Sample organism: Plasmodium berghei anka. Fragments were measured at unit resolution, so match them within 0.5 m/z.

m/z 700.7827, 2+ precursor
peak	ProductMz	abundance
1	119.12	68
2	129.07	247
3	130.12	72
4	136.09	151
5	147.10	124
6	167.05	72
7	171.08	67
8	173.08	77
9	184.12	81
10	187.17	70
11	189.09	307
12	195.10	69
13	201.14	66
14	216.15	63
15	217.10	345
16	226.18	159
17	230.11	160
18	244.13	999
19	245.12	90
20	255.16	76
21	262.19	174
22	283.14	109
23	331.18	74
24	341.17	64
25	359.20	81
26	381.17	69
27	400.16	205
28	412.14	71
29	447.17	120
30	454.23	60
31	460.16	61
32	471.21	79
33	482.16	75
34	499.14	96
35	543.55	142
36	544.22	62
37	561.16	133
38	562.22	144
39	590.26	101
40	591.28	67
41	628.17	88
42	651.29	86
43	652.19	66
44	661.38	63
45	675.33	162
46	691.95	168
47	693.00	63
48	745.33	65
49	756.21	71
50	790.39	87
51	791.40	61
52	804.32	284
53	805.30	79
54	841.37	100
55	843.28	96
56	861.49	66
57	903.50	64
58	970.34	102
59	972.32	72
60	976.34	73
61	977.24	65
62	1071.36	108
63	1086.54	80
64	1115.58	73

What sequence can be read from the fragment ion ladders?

The 2+ precursor ion, m/z 700.7827, has neutral mass 1399.551 Da.

y series, read from the C-terminus, starting from water plus a proton (19.018):
y1 147.10: +128.08 = K/Q
y2 244.13: +97.03 = P
y3 359.20: +115.07 = D
y4 460.16: +100.96 = T
y5 561.16: +101.00 = T
y6 675.33: +114.17 = N
y7 804.32: +128.99 = E
y8 903.50: +99.18 = V
From the last y ion to the whole peptide (MH+): 497.06 = a stretch that the mass alone does not identify

b ions: N-terminus first, starting mass one proton (1.007):
b2 217.10: +216.09 = maybe D + T, or E + S; order not shown
b3 331.18: +114.08 = N

Across the two ladders, b 331.18 to the complement of y 903.50: 166.89 = a stretch that the mass alone does not identify

Combined: [216.09]N[166.89]VENTTDP(K/Q). These steps give only the mass of each gap.

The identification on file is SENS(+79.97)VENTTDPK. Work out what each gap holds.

SE weighs 216.075, for the gap of 216.09.
S(+79.97) weighs 166.998, for the gap of 166.89.
Its calculated mass is 1399.550 Da, and the precursor gives 1399.551.

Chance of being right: 0.99
Peaks accounted for: 244.13 (y2) | 217.10 (b2) | 189.09 (a2) | 804.32 (y7) | 129.07 (y1-H2O) | 400.16 (b4-H3PO4) | 691.95 (precursor-H2O^2+) | 675.33 (y6) | 226.18 (y2-H2O) | 561.16 (y5) | 147.10 (y1) | 843.28 (b8-H3PO4) | 499.14 (b5-H3PO4) | 628.17 (b6-H3PO4) | 359.20 (y3) | 1086.54 (y10-H3PO4) | 805.30 (y7 13C) | 331.18 (b3) | 972.32 (y9-H3PO4) | 341.17 (y3-H2O) | 903.50 (y8) | 544.22 (y5-NH3) | 460.16 (y4)